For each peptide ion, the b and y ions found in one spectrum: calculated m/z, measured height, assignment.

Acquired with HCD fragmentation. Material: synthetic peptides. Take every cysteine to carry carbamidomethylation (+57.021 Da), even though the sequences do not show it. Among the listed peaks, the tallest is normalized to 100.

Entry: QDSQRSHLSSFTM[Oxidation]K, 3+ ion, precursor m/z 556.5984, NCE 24
147.11: 32 y1
244.09: 10 b2
420.19: 46 b7²⁺
476.73: 56 b8²⁺
520.25: 13 b9²⁺
542.26: 13 y4
629.30: 29 y5
669.34: 7 y11²⁺
712.85: 73 y12²⁺
716.33: 100 y6
761.34: 12 b13²⁺
770.36: 37 y13²⁺
829.41: 37 y7
839.38: 12 b7

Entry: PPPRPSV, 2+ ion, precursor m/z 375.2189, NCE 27
118.09: 1 y1
195.11: 5 b2
205.12: 1 y2
224.64: 1 b4²⁺
273.16: 1 b5²⁺
278.17: 4 y5²⁺
302.17: 3 y3
316.68: 1 b6²⁺
326.69: 98 y6²⁺
448.27: 1 b4
458.27: 3 y4
555.32: 83 y5
632.35: 1 b6
652.38: 100 y6

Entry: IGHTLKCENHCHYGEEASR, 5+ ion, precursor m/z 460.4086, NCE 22
167.10: 8 y3²⁺
171.11: 8 b2
175.12: 16 y1
262.15: 63 y2
333.19: 100 y3
406.18: 26 y7²⁺
409.22: 6 b4
415.84: 8 y10³⁺
453.85: 16 y11³⁺
462.23: 75 y4
470.24: 8 b8²⁺
496.56: 52 b12³⁺
550.21: 7 y13³⁺
550.91: 7 b13³⁺
554.73: 15 y9²⁺
569.92: 35 b14³⁺
591.27: 24 y5
592.91: 12 y14³⁺
612.93: 87 b15³⁺
648.29: 28 y6
655.95: 50 b16³⁺
664.29: 21 y16³⁺

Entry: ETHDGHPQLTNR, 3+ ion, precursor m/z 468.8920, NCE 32
175.12: 22 y1
289.16: 5 y2
364.71: 97 y6²⁺
390.21: 32 y3
433.24: 10 y7²⁺
503.29: 100 y4
519.26: 24 y9²⁺
540.20: 6 b5
587.79: 30 y10²⁺
631.35: 56 y5
677.26: 11 b6
728.40: 89 y6
922.49: 7 y8

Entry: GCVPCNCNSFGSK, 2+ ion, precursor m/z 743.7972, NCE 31
147.11: 8 y1
218.06: 68 b2
234.14: 4 y2
291.17: 8 y3
317.13: 8 b3
438.23: 6 y4
585.74: 81 y10²⁺
635.27: 5 y11²⁺
639.31: 5 y6
799.34: 7 y7
913.38: 18 y8
1073.41: 19 y9
1170.47: 100 y10
1269.54: 4 y11

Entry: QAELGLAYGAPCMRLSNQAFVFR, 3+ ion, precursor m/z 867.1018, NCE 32
175.12: 14 y1
200.10: 23 b2
329.15: 31 b3
499.25: 7 b5
813.41: 43 y13²⁺
848.92: 13 y14²⁺
877.43: 54 y15²⁺
958.97: 72 y16²⁺
968.49: 6 y8
994.49: 98 y17²⁺
1051.03: 25 y18²⁺
1079.54: 100 y19²⁺
1081.58: 5 y9
1136.08: 35 y20²⁺
1200.60: 28 y21²⁺
1236.12: 6 y22²⁺

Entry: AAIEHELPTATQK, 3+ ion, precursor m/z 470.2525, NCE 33
143.08: 47 b2
147.11: 27 y1
256.17: 4 b3
275.17: 20 y2
323.18: 57 y6²⁺
326.16: 7 b6²⁺
376.22: 36 y3
385.21: 3 b4
431.23: 4 b8²⁺
447.26: 38 y4
512.77: 47 y9²⁺
517.27: 5 b10²⁺
522.27: 20 b5
548.30: 53 y5
577.30: 16 y10²⁺
633.84: 21 y11²⁺
645.36: 100 y6
651.31: 80 b6
669.36: 19 y12²⁺
758.44: 23 y7
764.39: 36 b7
887.48: 21 y8
962.49: 3 b9
1024.54: 8 y9

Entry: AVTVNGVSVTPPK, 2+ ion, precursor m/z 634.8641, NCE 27
147.11: 5 y1
171.11: 33 b2
244.17: 9 y2
272.16: 31 b3
341.22: 86 y3
371.23: 5 b4
442.27: 27 y4
449.75: 5 y9²⁺
485.27: 3 b5
499.29: 4 y10²⁺
541.33: 5 y5
542.29: 2 b6
549.81: 15 y11²⁺
599.35: 2 y12²⁺
628.37: 21 y6
641.36: 2 b7
727.43: 7 y7
784.46: 27 y8
827.46: 2 b9
898.50: 100 y9
928.51: 4 b10
997.57: 26 y10
1098.62: 47 y11

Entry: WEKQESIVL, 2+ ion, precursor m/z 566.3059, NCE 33
132.10: 61 y1
231.17: 100 y2
316.13: 20 b2
394.68: 25 b6²⁺
701.33: 23 b5
788.36: 52 b6
901.44: 58 b7